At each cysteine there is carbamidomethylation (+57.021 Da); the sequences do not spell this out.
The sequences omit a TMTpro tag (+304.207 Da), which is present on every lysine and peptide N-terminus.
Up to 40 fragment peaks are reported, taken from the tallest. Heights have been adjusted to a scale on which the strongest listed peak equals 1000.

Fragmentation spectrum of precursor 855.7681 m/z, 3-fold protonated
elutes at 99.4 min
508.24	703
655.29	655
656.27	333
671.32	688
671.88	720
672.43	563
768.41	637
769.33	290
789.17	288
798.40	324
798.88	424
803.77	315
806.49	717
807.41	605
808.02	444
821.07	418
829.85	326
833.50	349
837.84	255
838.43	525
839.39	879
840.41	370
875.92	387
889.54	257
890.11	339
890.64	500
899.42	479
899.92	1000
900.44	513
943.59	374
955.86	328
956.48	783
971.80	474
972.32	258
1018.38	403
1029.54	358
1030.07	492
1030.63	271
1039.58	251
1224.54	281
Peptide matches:
* GFYWQQNLGQSLALFDAM(ox)R 0.90
Monoisotopic mass: 2564.2807 Da
Error: +0.7 ppm
Share of listed intensity explained: 36%
Bond coverage: 6 of 18
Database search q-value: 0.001
From protein: UDP-glucose 4-epimerase (KY5_0697c, A0A291Q2J6)
Cleavage: one end was not made by the enzyme
Order taken from the database: G1-L8, G9-Q10, S11-L12, D16-R19
Peak annotations: {"y4+": 508.24, "y5+": 655.29, "y5+ iso1": 656.27, "y6+": 768.41, "y6+ iso1": 769.33, "y7+": 839.39, "y7+ iso1": 840.41, "b13-H2O++": 890.64, "b13++": 899.92, "b14++": 956.48, "y9+": 1039.58, "y11+": 1224.54}

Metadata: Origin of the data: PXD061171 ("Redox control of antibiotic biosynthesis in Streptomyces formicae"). Taxon: Streptomyces formicae. Sample details: material: whole-cell biomass; medium: SFM agar; time: 5 days growth. Digested with trypsin. Measured on Orbitrap Eclipse (CID). Expect fragment mass errors of up to 0.5 m/z.